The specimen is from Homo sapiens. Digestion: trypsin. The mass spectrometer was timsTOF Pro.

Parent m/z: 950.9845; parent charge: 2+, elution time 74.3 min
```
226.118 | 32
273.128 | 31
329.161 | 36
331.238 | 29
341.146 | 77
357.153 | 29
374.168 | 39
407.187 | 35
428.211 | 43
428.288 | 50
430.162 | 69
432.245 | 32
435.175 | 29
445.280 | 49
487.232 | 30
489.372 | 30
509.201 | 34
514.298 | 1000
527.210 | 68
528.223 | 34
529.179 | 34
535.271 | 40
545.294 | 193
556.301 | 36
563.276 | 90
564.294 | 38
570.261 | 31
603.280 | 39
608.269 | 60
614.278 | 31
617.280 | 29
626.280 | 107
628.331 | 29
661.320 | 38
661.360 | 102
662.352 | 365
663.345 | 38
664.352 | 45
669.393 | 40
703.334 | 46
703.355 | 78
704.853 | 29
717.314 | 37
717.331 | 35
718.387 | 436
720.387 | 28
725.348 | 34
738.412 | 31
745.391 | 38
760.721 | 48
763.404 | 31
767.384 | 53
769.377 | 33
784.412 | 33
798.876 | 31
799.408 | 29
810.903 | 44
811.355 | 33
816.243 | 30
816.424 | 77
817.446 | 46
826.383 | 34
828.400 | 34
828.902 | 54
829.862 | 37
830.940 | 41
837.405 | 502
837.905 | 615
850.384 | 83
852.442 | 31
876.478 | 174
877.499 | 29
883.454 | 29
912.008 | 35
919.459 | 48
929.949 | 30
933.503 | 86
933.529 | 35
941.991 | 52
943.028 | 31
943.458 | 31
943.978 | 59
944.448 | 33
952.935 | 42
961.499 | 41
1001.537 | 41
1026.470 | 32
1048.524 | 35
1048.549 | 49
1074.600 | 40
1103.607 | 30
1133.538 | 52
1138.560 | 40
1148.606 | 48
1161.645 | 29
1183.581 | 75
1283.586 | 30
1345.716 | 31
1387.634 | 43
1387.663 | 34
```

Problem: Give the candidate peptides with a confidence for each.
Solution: YKDGVVTIGC(triox)VGFPNVGK - 90%

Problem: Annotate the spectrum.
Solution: y5 = 514.298 | y7 = 718.387 | b6 = 662.352 | b8 = 876.478 | y6 = 661.360 | b5 = 563.276 | b9 = 933.503 | b11 = 1183.581 | prec-H2O++ = 941.991 | y8 = 817.446 | y11 = 1138.560 | y13-NH3++ = 661.320 | b7-H2O = 745.391 | b3 = 407.187 | b13 = 1387.663 | b7 = 763.404

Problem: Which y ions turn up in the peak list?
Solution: y5, y6, y7, y8 and y11.

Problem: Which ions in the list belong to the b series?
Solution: b3, b5, b6, b7, b8, b9, b11 and b13.